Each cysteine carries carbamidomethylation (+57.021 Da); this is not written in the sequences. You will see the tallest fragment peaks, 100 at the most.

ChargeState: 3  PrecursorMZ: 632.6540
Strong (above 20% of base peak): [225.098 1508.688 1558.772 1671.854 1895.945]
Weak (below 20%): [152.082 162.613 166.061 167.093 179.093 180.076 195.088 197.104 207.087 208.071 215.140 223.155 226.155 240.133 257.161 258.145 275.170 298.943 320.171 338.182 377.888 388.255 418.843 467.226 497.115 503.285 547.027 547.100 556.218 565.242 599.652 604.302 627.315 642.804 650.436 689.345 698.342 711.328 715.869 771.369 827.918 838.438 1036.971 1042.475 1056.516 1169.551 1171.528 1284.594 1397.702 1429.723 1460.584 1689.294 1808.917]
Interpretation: SHIEIERDNLADDLQK 99%
Mods: none; Calculated mass: 1894.9385 Da; Precursor error: +0.9 ppm; Intensity explained: 78%; Backbone bonds with an ion: 8 of 15; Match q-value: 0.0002; Source protein: Desmin (LOC113053569, A0A6P6KTD8); Location: 167-182; Neutral mass: 1894.940 Da; Order taken from the database: I5-L10, A11-D12, Q15-K16
Annotated peaks:
a2: 197.104
b2-H2O: 207.087
b2: 225.098
y2-H2O: 257.161
y2-NH3: 258.145
y2: 275.170
b3-H2O: 320.171
b3: 338.182
y3: 388.255
b4: 467.226
y4: 503.285
b10²⁺: 604.302
y6: 689.345
y13-NH3²⁺: 771.369
y14-NH3²⁺: 827.918
y12: 1429.723
b13: 1508.688
y13: 1558.772
y14: 1671.854
y15: 1808.917
parent: 1895.945

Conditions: The sample comes from Carassius carassius. Sample details: material: brain; extract: phosphopeptides (TiO2 enrichment). For digestion, trypsin was used. Note that the instrument was Q Exactive.